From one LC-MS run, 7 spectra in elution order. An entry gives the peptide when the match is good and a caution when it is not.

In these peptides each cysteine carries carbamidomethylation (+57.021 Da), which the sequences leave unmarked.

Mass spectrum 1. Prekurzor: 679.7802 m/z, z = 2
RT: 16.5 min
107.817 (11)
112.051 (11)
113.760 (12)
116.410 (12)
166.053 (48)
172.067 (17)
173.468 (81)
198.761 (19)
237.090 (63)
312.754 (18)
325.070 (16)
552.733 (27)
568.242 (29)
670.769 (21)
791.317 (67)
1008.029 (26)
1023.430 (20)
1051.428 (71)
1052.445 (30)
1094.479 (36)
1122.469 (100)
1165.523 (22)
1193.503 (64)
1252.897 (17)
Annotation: 166.053 [y1], 237.090 [y2], 552.733 [b10-H2O²⁺], 568.242 [y5], 670.769 [parent-H2O²⁺], 791.317 [b7], 1023.430 [a9], 1051.428 [b9], 1094.479 [a10], 1122.469 [b10], 1193.503 [b11]
Likeliest peptide: TDRDESSPYAAM[Oxidation], 85%
Share of listed intensity explained: 65% | Bonds covered: 4 of 11 | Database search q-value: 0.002 | Measured neutral mass: 1357.546 Da | Order not fixed by the main ion series: T1-S7, P8-Y9

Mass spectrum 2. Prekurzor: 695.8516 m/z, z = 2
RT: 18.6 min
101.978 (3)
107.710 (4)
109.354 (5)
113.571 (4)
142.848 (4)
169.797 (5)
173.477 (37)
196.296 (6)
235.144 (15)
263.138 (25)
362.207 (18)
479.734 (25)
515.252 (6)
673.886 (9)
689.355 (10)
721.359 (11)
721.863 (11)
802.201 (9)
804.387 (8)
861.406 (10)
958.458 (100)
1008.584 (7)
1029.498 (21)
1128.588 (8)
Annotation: 235.144 [a2], 263.138 [b2], 362.207 [b3], 479.734 [y11²⁺], 515.252 [y12²⁺], 689.355 [y8], 804.387 [y9], 861.406 [y10], 958.458 [y11], 1029.498 [y12]
Likeliest peptide: VYVAPGN[Deamidated]GGTQAAGK, 90%
Share of listed intensity explained: 66% | Bonds covered: 6 of 14 | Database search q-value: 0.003 | Protein's organism: Schizosaccharomyces japonicus | Measured neutral mass: 1389.689 Da | Order not fixed by the main ion series: V1-Y2, G8-K15

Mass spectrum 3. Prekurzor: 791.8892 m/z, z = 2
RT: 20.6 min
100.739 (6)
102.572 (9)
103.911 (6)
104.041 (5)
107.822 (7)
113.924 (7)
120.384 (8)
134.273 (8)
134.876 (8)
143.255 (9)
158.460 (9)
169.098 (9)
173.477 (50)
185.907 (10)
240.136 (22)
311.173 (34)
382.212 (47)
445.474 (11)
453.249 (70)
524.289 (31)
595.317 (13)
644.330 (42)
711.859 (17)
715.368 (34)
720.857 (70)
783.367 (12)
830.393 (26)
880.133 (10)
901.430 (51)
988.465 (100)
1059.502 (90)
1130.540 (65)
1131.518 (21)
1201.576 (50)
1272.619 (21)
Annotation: 169.098 [internal-AP], 240.136 [b3], 311.173 [b4], 382.212 [b5], 453.249 [b6], 524.289 [b7], 644.330 [y6], 715.368 [y7], 720.857 [y16²⁺], 830.393 [y8], 901.430 [y9], 988.465 [y10], 1059.502 [y11], 1130.540 [y12], 1201.576 [y13], 1272.619 [y14]
Likeliest peptide: AAPAAAAASADAPAAEEK, 99%
Share of listed intensity explained: 77% | Bonds covered: 11 of 17 | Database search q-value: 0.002 | Protein's organism: Schizosaccharomyces japonicus | Measured neutral mass: 1581.764 Da | Order not fixed by the main ion series: P13-K18

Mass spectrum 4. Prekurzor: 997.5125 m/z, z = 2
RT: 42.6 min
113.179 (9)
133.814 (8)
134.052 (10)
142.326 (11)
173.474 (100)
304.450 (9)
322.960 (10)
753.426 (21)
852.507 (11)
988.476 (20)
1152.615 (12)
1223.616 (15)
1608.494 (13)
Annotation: 753.426 [y7], 852.507 [y8], 1152.615 [y11], 1223.616 [y12]
Likeliest peptide: EWAAALQAANDVPAHSLTK at M+1, 60%
Measured neutral mass: 1993.010 Da (M+1 peak)

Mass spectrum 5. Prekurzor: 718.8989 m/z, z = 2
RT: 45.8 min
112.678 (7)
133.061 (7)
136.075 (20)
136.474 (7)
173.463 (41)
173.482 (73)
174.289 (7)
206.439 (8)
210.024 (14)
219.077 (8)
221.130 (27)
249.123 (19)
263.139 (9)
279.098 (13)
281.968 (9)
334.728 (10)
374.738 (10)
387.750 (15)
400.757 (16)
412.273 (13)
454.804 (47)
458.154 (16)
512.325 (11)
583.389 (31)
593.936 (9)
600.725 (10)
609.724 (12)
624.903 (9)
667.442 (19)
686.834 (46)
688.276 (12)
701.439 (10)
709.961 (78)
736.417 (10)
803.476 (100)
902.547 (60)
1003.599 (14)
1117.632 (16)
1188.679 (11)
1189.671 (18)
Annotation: 136.075 [immonium Y], 221.130 [a2], 249.123 [b2], 583.389 [y5], 803.476 [y7], 902.547 [y8], 1003.599 [y9], 1117.632 [y10], 1188.679 [y11]
Likeliest peptide: TFANTVGYPVLVR, 99%
Share of listed intensity explained: 34% | Bonds covered: 6 of 12 | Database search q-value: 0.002 | Protein's organism: Schizosaccharomyces japonicus | Measured neutral mass: 1435.783 Da | Order not fixed by the main ion series: T1-F2, G7-Y8, P9-R13

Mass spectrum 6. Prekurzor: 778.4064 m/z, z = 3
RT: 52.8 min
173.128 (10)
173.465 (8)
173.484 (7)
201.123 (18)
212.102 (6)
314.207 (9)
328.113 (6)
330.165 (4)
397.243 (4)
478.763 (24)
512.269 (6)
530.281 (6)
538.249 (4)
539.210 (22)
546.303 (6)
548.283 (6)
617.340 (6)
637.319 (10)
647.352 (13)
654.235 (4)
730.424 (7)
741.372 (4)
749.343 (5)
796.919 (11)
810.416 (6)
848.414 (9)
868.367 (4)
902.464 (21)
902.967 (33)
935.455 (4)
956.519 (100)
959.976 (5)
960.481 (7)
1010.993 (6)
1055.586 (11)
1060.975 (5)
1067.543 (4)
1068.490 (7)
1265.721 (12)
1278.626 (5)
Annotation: 173.128 [a2], 201.123 [b2], 212.102 [internal-PN], 314.207 [b3], 328.113 [internal-PDD], 330.165 [internal-LTD], 397.243 [b4-H2O], 478.763 [y8²⁺], 512.269 [b5-H2O], 530.281 [b5], 538.249 [internal-PDDPL], 539.210 [internal-PNPDD], 546.303 [y4], 548.283 [internal-PEIAH], 617.340 [y5], 637.319 [internal-PDDPLV], 647.352 [internal-PEIAHV], 730.424 [y6], 741.372 [b7], 796.919 [y14²⁺], 902.464 [y16²⁺], 902.967 [y16²⁺ M+1], 956.519 [y8], 959.976 [y17²⁺], 960.481 [y17²⁺ M+1], 1055.586 [y9], 1068.490 [b10], 1265.721 [y11], 1278.626 [b12]
Likeliest peptide: SLLTDPNPDDPLVPEIAHVYK, 99%
Share of listed intensity explained: 86% | Bonds covered: 11 of 20 | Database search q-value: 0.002 | Protein's organism: Schizosaccharomyces japonicus | Measured neutral mass: 2332.197 Da | Order not fixed by the main ion series: S1-L2, P6-N7, P8-D10, P11-L12, P14-E15, H18-K21

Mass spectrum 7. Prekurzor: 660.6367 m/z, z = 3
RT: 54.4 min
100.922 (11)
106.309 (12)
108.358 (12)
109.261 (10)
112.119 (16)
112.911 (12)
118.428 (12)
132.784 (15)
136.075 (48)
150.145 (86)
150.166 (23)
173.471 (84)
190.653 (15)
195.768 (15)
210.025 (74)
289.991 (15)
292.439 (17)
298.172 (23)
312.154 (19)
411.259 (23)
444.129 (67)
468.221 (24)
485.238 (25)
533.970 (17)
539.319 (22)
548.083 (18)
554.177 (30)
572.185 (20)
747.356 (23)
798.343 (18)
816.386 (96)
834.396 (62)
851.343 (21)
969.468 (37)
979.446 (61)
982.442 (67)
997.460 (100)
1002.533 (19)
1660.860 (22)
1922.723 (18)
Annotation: nothing assigned
Likeliest peptide: no confident match
Measured neutral mass: 1978.888 Da

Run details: The sample material stems from Schizosaccharomyces japonicus. The study asks which proteins stably or transiently associate with the nuclear poly(A)-binding protein Pab2 in fission yeast Schizosaccharomyces japonicus, as part of work on Pab2's role in centromeric heterochromatin. Biotinylated proteins from a strain expressing Pab2-TurboID were compared with those from the untagged parental strain. Conditions of this sample: material: vegetative cells; genotype: parental strain (untagged); treatment: no bait (parental control); extract: streptavidin enrichment of biotinylated proteins. The proteins had been digested by trypsin. Measured on Orbitrap Fusion (HCD).